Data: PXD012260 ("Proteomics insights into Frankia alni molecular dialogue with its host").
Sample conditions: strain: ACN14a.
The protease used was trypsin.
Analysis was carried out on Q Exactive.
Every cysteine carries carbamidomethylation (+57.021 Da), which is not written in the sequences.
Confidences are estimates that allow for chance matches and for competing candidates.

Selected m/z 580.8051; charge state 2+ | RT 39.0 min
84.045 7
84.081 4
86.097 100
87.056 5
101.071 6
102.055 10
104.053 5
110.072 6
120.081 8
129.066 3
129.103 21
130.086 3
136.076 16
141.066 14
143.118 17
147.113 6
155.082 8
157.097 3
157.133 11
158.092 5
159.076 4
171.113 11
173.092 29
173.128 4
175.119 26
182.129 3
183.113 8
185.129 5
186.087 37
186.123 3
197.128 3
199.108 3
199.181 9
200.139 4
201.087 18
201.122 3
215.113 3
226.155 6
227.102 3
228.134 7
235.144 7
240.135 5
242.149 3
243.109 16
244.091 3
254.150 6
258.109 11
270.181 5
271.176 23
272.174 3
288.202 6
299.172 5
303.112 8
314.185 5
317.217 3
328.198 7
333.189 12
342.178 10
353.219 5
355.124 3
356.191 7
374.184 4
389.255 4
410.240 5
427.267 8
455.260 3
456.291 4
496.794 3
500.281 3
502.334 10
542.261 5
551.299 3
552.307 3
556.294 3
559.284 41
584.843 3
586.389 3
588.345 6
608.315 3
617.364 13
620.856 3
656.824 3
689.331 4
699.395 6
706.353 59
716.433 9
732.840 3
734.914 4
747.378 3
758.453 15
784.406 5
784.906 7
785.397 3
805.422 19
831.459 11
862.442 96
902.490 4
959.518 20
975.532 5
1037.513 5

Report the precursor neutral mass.
Taking the proton mass 1.00728 off the m/z and then multiplying by 2 gives 1159.596 Da.

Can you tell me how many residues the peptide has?
It contains 12 residues.

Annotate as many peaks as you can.
y1 +R = 175.119, y3 +GT = 333.189, y5 +PE = 559.284, y6 +F = 706.353, y7 +V = 805.422, y8 +G = 862.442, y9 +I = 975.532, b3 +GGA = 186.087, b4 +I = 299.172, b5 +G = 356.191, b6 +V = 455.260, y5-NH3 = 542.261, y6-NH3 = 689.331, a2 = 87.056, a3 = 158.092, a4 = 271.176, a5 = 328.198, a6 = 427.267, internal GA-CO = 101.071, internal GA = 129.066, internal GV-CO = 129.103, internal GT-H2O = 141.066, internal IG-CO = 143.118, internal GV = 157.097, internal AI-CO = 157.133, internal GT = 159.076, internal IG = 171.113, internal AI = 185.129, internal PE-CO = 199.108, internal PE = 227.102, internal GAI = 242.149, internal IGV = 270.181, immonium E-H2O = 84.045, immonium L/I = 86.097, immonium E = 102.055, immonium F = 120.081

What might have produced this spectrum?
GGAIGVFPEGTR
Confidence in the match: 0.99
Could also be: nothing close

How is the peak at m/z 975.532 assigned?
m/z 975.532 is identified as y9, representing the last 9 residues (IGVFPEGTR), charge 1+.

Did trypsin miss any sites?
There are none.

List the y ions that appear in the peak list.
y1, y3, y5, y6, y7, y8 and y9.

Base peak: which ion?
It is immonium L/I at m/z 86.097: the immonium ion of leucine or isoleucine.